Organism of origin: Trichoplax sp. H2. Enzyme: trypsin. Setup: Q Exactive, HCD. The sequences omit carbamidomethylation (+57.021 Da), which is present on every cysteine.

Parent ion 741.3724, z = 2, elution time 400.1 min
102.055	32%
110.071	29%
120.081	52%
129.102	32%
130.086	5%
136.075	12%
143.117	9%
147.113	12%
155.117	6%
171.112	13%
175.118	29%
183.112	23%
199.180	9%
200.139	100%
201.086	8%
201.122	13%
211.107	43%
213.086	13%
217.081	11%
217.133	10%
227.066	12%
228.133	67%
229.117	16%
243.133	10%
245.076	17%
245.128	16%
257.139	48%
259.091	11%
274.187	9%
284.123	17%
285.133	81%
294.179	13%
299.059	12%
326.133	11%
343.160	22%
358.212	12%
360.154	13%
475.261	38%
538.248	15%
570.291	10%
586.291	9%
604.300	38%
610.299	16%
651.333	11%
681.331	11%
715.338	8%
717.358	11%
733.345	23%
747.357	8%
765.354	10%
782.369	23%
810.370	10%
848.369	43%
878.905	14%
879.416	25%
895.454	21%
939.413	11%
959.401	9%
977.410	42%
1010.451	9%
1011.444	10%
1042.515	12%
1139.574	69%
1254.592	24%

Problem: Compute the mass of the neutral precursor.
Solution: A neutral mass of 1480.730 Da follows from (m/z − 1.00728) × 2.

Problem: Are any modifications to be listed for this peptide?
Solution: None.

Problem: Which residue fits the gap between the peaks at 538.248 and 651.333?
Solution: It works out to 113.085, which fits leucine or isoleucine (L/I) (residue mass 113.084).

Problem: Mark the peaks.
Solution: 147.11 y1 +K; 294.18 y2 +F; 538.25 y4 +DE; 651.33 y5 +L; 782.37 y6 +M; 895.45 y7 +L; 1042.52 y8 +F; 1139.57 y9 +P; 570.29 y9++; 1254.59 y10 +D; 228.13 b2 +NL; 343.16 b3 +D; 129.10 y1-H2O; 130.09 y1-NH3; 765.35 y6-NH3; 211.11 b2-NH3; 326.13 b3-NH3; 200.14 a2; 358.21 int(PFL); 360.15 int(DPF); 717.36 int(PFLMLD); 102.06 immonium E; 120.08 immonium F

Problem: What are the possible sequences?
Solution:
* NLDPFLMLDEFK, very strong, 99%

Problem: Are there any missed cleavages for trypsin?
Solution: Count: 0.